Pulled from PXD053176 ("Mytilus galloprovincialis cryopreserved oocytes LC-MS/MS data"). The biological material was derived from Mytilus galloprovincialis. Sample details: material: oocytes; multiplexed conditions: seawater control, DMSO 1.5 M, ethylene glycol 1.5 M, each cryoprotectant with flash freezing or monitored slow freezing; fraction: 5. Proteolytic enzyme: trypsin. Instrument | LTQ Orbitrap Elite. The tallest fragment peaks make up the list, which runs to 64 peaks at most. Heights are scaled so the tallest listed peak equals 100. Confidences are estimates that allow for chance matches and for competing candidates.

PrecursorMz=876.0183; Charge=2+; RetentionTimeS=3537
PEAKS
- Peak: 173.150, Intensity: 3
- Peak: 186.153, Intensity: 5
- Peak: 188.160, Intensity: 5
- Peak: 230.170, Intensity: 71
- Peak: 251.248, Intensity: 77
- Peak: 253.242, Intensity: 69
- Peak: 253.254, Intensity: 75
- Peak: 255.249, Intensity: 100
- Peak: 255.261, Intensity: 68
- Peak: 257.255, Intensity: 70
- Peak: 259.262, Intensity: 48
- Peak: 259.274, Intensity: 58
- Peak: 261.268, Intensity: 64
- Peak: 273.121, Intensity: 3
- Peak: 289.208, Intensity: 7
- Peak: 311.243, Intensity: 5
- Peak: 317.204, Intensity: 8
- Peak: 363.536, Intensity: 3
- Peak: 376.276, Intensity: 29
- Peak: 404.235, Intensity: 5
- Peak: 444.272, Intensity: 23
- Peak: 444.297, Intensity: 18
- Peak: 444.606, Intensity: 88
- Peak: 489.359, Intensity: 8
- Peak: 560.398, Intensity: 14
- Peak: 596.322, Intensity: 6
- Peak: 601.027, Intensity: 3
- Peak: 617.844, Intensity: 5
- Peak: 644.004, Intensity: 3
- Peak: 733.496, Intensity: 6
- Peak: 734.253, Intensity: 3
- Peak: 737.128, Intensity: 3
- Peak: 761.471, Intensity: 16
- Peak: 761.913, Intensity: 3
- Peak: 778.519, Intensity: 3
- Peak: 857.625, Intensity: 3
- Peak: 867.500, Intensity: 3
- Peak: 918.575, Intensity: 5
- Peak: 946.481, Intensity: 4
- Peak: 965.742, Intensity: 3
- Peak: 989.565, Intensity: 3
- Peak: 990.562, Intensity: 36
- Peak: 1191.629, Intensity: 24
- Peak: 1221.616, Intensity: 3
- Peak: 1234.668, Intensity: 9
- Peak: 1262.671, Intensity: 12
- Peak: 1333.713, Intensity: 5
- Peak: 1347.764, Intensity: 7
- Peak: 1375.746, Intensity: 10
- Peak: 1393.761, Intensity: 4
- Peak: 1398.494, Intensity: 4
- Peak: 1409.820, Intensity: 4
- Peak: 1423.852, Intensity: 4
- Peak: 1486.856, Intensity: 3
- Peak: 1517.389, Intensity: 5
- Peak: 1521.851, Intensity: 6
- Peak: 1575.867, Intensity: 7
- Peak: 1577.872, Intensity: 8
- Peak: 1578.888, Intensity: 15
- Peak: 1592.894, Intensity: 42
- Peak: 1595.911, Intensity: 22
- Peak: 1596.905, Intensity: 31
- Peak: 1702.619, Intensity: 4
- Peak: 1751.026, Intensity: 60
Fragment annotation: 376.276 y_1 +K(+229.16), 489.359 y_2 +I, 560.398 y_3 +A, 761.471 y_5 +SN, 317.204 b_1 +(+229.16)-S, 404.235 b_2 +S, 990.562 b_5 +K(+229.16)ND, 1191.629 b_7 +SN, 596.322 b_7^2, 1262.671 b_8 +A, 1375.746 b_9 +I, 289.208 a_1, 733.496 a_3, 1347.764 a_9, 867.500 precursor-NH3^2, 1751.026 precursor, 230.170 intact tag
Call: (+229.16)-SSK(+229.16)NDSNAIK(+229.16) (fairly high, 90%)
Calculated monoisotopic mass: 1750.0193 Da
Error: +1.5 ppm
Matched intensity: 24%
Bonds covered: 6 of 9
Source protein: ADP/ATP translocase (MGAL_10B012675, A0A8B6GV47)
Organism: Mytilus galloprovincialis
Measured neutral mass: 1750.022 Da
Stretches of unproven order: K3-D5, S6-N7